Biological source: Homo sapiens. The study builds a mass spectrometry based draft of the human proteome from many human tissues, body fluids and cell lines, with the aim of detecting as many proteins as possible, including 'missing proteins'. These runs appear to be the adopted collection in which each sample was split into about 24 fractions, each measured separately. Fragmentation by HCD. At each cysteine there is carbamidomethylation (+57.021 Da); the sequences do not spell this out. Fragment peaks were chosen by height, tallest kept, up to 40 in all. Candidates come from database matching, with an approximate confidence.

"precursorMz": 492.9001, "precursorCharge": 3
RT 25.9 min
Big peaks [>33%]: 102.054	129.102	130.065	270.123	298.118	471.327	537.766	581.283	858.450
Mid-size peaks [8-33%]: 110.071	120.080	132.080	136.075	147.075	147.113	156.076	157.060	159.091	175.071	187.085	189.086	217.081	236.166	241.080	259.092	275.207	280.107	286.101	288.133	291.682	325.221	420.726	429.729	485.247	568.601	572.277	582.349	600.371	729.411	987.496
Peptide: EWSSEEEEPVKK [0.99]
PTMs: none
Theoretical neutral mass: 1475.6780 Da
Precursor error: +0.3 ppm
Bonds covered: 9 of 11
From protein: Atlastin-1 (ATL1, Q8WXF7)
Species: Homo sapiens
Residues the ladder does not order: E1-W2, P9-V10
Fragment annotation: y1 at 147.113, y2 at 275.207, y4 at 471.327, y4++ at 236.166, y5 at 600.371, y6 at 729.411, y7 at 858.450, y7++ at 429.729, y8 at 987.496, y9++ at 537.766, y10++ at 581.283, y1-H2O at 129.102, y5-H2O++ at 291.682, y7-H2O++ at 420.726, y8-H2O++ at 485.247, y10-H2O++ at 572.277, b2-H2O at 298.118, a1 at 102.054, a2 at 288.133, internal-SS-CO at 147.075, internal-SS-H2O at 157.060, internal-SS at 175.071, internal-SE-CO at 189.086, internal-SE at 217.081, internal-EE-H2O at 241.080, internal-EE at 259.092, internal-PVK at 325.221, Imm-W at 159.091